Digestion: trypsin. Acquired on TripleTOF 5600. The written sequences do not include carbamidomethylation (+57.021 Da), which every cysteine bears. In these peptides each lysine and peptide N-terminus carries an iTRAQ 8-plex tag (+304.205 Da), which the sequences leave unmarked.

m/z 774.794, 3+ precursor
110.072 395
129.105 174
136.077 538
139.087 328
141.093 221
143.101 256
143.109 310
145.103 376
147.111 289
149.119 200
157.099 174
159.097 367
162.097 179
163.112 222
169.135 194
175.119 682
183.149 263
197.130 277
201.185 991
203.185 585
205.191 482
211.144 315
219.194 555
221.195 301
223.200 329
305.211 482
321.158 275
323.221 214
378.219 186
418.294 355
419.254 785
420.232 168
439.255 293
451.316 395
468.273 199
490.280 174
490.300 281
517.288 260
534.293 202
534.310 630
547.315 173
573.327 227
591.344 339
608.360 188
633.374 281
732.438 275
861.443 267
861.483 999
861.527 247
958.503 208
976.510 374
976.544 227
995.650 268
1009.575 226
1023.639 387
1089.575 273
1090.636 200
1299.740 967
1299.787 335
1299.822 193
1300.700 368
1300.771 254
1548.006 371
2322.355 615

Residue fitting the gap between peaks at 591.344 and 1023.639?
The residue mass of lysine (K) with an iTRAQ 8-plex tag is 432.300, which matches the gap of 432.295.

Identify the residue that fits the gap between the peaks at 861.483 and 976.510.
The residue matching the gap of 115.027 is aspartate (D), residue mass 115.027.

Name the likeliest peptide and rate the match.
* NATKPLLDEVVPVYR - almost certain

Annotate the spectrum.
861.48: y7; 1299.74: y11; 419.25: b1; 175.12: y1; 534.31: y4; 2322.36: p; 136.08: Y immonium; 305.21: cleaved tag; 1023.64: b4; 976.51: y8; 591.34: b3; 439.26: PLLD internal; 633.37: y5; 490.30: b2; 321.16: y2-NH3; 732.44: y6; 1089.58: y9; 995.65: a4; 573.33: b3-H2O; 958.50: y8-H2O; 420.23: y3-NH3

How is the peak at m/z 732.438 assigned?
m/z 732.438 is identified as y6, representing the last 6 residues (VVPVYR), charge 1+.

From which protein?
Acyl-CoA binding domain containing 3 (ACBD3, A0ABI7WT68), residues 470 to 484.

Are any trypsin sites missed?
The peptide contains none.